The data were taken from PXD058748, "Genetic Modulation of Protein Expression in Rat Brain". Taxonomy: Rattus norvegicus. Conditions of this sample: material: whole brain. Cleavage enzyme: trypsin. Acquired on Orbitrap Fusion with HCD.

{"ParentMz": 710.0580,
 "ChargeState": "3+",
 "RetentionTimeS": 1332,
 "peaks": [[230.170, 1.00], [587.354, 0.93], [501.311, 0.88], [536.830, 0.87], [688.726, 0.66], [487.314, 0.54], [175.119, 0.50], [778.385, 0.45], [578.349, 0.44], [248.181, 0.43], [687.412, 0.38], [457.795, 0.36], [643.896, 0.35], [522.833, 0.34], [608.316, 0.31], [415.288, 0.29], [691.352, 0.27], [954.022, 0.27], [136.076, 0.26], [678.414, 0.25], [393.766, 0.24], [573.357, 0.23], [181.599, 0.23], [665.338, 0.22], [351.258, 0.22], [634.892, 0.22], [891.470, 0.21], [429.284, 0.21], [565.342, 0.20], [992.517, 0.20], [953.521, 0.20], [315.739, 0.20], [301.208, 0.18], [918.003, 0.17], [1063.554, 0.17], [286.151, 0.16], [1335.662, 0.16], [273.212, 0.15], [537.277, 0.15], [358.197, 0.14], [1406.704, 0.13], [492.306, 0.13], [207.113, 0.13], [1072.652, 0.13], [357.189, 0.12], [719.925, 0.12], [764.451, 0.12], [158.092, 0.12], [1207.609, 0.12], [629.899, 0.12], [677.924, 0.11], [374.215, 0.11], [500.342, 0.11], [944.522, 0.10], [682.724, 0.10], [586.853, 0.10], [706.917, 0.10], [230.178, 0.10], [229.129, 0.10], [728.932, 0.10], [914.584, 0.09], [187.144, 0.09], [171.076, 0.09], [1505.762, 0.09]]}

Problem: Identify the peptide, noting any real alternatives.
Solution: (+229.16)-AK(+229.16)AGAGSATLSM(+15.99)AYAGAR
Probability correct: 0.99
Also possible: none

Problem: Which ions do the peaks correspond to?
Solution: immonium Y (136.076), y1-NH3 (158.092), y1 (175.119), y2-NH3 (229.129), tag ion (230.170), a1 (273.212), y3-NH3 (286.151), b1 (301.208), y4-NH3 (357.189), y4 (374.215), b4++ (393.766), b5++ (429.284), b6++ (457.795), b7-H2O++ (492.306), b7++ (501.311), b8++ (536.830), y5 (537.277), b9-H2O++ (578.349), b9++ (587.354), y6 (608.316), b10-H2O++ (634.892), b10++ (643.896), b11++ (687.412), parent-CH4SO+++ (688.726), y7-CH4SO (691.352), y8-CH4SO (778.385), y9-CH4SO (891.470), b6 (914.584), y10-CH4SO (992.517), y11-CH4SO (1063.554), b8 (1072.652), y13-CH4SO (1207.609), y15-CH4SO (1335.662), y16-CH4SO (1406.704)

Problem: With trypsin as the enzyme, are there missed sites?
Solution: 1 skipped, after K2.

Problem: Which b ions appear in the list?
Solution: b1, b4, b5, b6, b7, b8, b9, b10 and b11.

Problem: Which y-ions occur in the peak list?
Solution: y1, y4, y5 and y6.

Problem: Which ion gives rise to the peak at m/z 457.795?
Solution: For m/z 457.795, the assignment is b6++: the first 6 residues (AKAGAG), charge 2+.